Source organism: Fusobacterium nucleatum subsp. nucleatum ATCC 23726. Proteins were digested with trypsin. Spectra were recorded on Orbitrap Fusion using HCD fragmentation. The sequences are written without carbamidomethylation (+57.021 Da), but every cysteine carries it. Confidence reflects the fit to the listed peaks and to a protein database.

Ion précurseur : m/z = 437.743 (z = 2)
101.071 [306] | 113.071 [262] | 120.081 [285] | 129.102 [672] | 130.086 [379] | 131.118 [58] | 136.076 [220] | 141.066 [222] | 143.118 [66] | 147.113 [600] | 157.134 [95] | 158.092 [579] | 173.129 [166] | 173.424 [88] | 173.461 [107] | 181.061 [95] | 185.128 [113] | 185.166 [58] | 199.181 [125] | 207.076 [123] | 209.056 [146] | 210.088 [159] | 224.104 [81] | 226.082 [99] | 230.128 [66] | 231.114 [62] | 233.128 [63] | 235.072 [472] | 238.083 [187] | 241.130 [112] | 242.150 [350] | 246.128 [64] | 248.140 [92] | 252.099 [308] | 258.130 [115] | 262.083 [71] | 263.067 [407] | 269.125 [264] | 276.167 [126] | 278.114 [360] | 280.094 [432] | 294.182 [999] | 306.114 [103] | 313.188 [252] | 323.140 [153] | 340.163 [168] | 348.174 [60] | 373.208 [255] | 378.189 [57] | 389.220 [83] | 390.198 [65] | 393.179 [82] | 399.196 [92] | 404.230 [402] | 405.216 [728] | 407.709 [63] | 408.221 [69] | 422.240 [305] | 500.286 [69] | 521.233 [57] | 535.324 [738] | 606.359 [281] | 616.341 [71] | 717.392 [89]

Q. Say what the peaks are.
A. y(1) 147.113; y(2) 294.182; y(3) 422.240; y(4) 535.324; y(5) 606.359; b(1) 141.066; b(2) 269.125; b(3) 340.163; y(1)-H2O 129.102; y(1)-NH3 130.086; y(3)-H2O 404.230; y(3)-NH3 405.216; y(6)-NH3 717.392; b(2)-NH3 252.099; a(1) 113.071; a(2) 241.130; internal AL-CO 157.134; internal AL 185.128; internal LQ 242.150; internal QAL 313.188; internal LQF 389.220; Imm-Q 101.071; Imm-F 120.081

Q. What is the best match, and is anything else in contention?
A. (+26.02)-NQALQFK
Posterior probability: 85%